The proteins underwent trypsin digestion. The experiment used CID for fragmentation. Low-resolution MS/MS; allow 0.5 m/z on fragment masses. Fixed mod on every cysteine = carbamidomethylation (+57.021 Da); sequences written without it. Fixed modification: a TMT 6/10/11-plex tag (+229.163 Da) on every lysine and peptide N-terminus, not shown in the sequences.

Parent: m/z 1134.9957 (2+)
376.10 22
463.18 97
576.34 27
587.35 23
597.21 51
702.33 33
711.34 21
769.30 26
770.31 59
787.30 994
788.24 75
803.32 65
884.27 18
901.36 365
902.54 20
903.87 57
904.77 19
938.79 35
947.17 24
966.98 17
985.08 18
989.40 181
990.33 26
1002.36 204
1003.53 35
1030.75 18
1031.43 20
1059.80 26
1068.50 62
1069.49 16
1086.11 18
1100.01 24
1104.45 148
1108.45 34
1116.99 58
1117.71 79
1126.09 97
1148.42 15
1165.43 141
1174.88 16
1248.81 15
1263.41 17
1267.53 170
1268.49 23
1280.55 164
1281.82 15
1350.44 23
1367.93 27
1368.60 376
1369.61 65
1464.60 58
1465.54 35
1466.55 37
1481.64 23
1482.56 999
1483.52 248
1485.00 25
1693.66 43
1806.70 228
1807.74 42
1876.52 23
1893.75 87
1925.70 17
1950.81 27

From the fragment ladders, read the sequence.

Converting the precursor at m/z 1134.9957 (2+) to neutral mass gives 2267.977 Da.

y ladder from the C-terminus, baseline water + proton = 19.018:
y? 376.10: +357.08 = perhaps K(+229.16)
y? 463.18: +87.08 = S
y? 576.34: +113.16 = L/I
y? 787.30: +210.96 = tentatively N + P, order unknown
y? 901.36: +114.06 = N
y? 1002.36: +101.00 = T
y? 1165.43: +163.07 = Y
y? 1280.55: +115.12 = D
y? 1466.55: +186.00 = W
y? 1925.70: +459.15 = a stretch that the mass alone does not identify
The last y ion falls 343.28 short of MH+, which corresponds to N with the terminal +229.16

In the b series, reading runs from the N-terminus and begins at a proton (1.007):
b? 587.35: +586.34 = perhaps K(+229.16), after taking off the terminal +229.16
b? 702.33: +114.98 = D
b? 803.32: +100.99 = T
b? 989.40: +186.08 = W
b? 1104.45: +115.05 = D
b? 1267.53: +163.08 = Y
b? 1368.60: +101.07 = T
b? 1482.56: +113.96 = N
b? 1693.66: +211.10 = tentatively N + P, order unknown
b? 1806.70: +113.04 = L/I
b? 1893.75: +87.05 = S
b? 1950.81: +57.06 = G
From: last b ion; to: whole peptide (MH+ - H2O); difference: 300.16 = tentatively H + Y, or N + W, order unknown

Given the precursor mass, the b ion at 587.35 and the y ion at 1925.70 break bonds that are 243.06 apart: tentatively D + Q, or E + N, or G + W, or R + S, order unknown

These singly charged ions give only part of the sequence: N[243.06]DTWDYTN[211.10]LSG[300.16]. L is written for L/I.

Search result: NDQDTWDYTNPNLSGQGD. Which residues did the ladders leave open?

The gap of 243.06 is DQ, calculated 243.086.
The gap of 211.10 is PN, calculated 211.096.
The gap of 300.16 is QGD, calculated 300.107.
The peptide's calculated mass is 2267.977 Da.

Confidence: almost certain
Labelled peaks: 376.10 y4, 463.18 y5, 576.34 y6, 787.30 y8, 901.36 y9, 1002.36 y10, 1165.43 y11, 1280.55 y12, 1466.55 y13, 1925.70 y17, 587.35 b3, 702.33 b4, 803.32 b5, 989.40 b6, 1104.45 b7, 1267.53 b8, 1368.60 b9, 1482.56 b10, 1693.66 b12, 1806.70 b13, 1893.75 b14, 1950.81 b15, 769.30 y8-H2O, 770.31 y8-NH3, 1148.42 y11-NH3, 1350.44 b9-H2O, 1464.60 b10-H2O, 1126.09 parent-H2O 2+, 788.24 y8 isotope, 902.54 y9 isotope, 990.33 b6 isotope, 1003.53 y10 isotope, 1268.49 b8 isotope, 1369.61 b9 isotope, 1483.52 b10 isotope, 1807.74 b13 isotope